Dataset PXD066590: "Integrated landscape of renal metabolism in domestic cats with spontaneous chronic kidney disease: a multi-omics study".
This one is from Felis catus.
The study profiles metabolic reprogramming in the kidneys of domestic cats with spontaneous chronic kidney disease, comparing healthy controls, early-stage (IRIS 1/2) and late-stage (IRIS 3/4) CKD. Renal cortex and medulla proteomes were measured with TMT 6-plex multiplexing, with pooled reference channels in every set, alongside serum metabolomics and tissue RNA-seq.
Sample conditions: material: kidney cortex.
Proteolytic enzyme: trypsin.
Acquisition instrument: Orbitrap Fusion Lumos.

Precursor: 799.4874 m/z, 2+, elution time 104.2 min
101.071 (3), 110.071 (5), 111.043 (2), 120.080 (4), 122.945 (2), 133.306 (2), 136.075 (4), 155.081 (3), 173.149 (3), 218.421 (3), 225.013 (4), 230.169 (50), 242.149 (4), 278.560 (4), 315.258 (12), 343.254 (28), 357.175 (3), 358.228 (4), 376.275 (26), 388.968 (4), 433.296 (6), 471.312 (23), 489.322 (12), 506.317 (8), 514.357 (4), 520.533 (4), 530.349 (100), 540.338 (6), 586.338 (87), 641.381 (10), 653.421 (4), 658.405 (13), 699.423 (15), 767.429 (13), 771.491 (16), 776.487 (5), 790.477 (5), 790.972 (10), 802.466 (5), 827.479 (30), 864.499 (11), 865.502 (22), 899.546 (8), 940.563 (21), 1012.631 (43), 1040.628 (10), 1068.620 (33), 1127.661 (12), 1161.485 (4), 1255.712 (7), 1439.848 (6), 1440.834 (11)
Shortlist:
- [+229.1629]-LQN[+0.9840]LQLQPGK[+229.1629]	99%
Modified residues: a TMT 6/10/11-plex tag on the N-terminus, deamidation on N3 and a TMT 6/10/11-plex tag on K10; Chemical formula: C66[13C]8H126N16[15N]2O20; Cleavages seen: 9 of 9; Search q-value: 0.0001; Observed mass: 1596.960 Da
Labelled peaks: 376.275 is y1 +K[+229.1629], 433.296 is y2 +G, 530.349 is y3 +P, 658.405 is y4 +Q, 771.491 is y5 +L, 899.546 is y6 +Q, 1012.631 is y7 +L, 1127.661 is y8 +N[+0.9840], 1255.712 is y9 +Q, 343.254 is b1 +[+229.1629]-L, 471.312 is b2 +Q, 586.338 is b3 +N[+0.9840], 699.423 is b4 +L, 827.479 is b5 +Q, 940.563 is b6 +L, 1068.620 is b7 +Q, 641.381 is y4-NH3, 315.258 is a1, 1040.628 is a7, 790.477 is prec-H2O++, 790.972 is prec-NH3++, 155.081 is int PG, 242.149 is int LQ, 357.175 is int QN[+0.9840]L, 101.071 is imm Q, 230.169 is tag ion